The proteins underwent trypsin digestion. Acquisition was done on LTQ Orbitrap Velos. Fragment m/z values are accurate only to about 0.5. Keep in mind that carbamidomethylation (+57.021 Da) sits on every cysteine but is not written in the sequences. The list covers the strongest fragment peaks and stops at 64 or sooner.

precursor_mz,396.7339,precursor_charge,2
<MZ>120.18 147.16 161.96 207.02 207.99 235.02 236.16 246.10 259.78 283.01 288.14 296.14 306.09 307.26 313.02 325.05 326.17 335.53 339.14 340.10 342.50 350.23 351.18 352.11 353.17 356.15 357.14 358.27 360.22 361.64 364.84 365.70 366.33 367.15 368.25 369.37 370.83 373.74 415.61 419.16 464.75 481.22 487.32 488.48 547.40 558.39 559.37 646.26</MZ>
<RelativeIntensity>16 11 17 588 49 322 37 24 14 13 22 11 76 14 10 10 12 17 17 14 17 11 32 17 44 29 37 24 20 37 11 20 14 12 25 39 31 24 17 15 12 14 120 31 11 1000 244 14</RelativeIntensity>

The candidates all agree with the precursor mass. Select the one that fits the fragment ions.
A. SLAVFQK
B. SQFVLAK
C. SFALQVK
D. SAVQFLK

It is C, SFALQVK. Ion types: b and y; matched: 4 for A, 3 for B, 11 for C and 4 for D.

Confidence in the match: confident
Peaks accounted for: {"y2": 246.10, "y4": 487.32, "y5": 558.39, "y6²⁺": 353.17, "b2": 235.02, "b3": 306.09, "y3-H2O": 356.15, "y3-NH3": 357.14, "b3-H2O": 288.14, "a2": 207.02, "y4 isotope": 488.48, "y5 isotope": 559.37}